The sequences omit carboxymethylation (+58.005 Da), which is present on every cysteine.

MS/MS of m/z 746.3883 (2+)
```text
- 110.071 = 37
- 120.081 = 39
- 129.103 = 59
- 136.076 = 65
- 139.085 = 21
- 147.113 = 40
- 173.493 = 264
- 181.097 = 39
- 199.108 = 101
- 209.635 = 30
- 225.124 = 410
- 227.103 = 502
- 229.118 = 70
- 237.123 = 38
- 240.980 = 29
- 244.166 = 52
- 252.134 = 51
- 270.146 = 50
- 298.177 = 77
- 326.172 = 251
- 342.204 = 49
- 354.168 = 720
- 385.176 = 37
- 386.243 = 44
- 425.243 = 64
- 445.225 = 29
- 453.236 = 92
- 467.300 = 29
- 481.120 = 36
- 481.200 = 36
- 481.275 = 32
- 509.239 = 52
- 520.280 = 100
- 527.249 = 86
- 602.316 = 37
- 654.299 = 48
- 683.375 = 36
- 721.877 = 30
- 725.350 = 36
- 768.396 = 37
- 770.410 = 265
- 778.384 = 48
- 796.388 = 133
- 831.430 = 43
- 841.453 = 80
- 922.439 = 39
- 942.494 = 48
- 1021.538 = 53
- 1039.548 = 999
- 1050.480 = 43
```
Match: (+27.99)-VPEVPTAPATDAAPK (fairly confident, 85%); else another sequence or form (doubtful, 15%)
Formula: C66H106N16O23
Monoisotopic mass: 1490.7617 Da
Precursor error: +0.2 ppm
Explained intensity: 77%
Backbone bonds with an ion: 10 of 14
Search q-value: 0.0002
Protein match: Septin-9 (SEPTIN9, Q9UHD8)
Residues: 172-186
Observed mass: 1490.762 Da
What each peak is: 147.113: y1; 244.166: y2; 386.243: y4; 602.316: y6; 770.410: y8; 841.453: y9; 942.494: y10; 1039.548: y11; 520.280: y11^2; 225.124: b2; 354.168: b3; 453.236: b4; 129.103: y1-18; 298.177: y3-17; 1021.538: y11-18; 326.172: a3; 425.243: a4; 181.097: int PT-18; 199.108: int PT; 227.103: int PE; 229.118: int EV; 252.134: int PTA-18; 270.146: int PTA; 385.176: int PATD; 527.249: int PATDAA

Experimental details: Derived from Homo sapiens. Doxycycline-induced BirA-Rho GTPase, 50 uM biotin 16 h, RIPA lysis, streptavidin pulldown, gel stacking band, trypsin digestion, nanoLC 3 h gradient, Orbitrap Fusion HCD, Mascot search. Experimental condition: material: immortalized podocytes, streptavidin pulldown; treatment: BioID bait Cdc42; genotype: wild type. Cleaved with trypsin. Run on Orbitrap Fusion.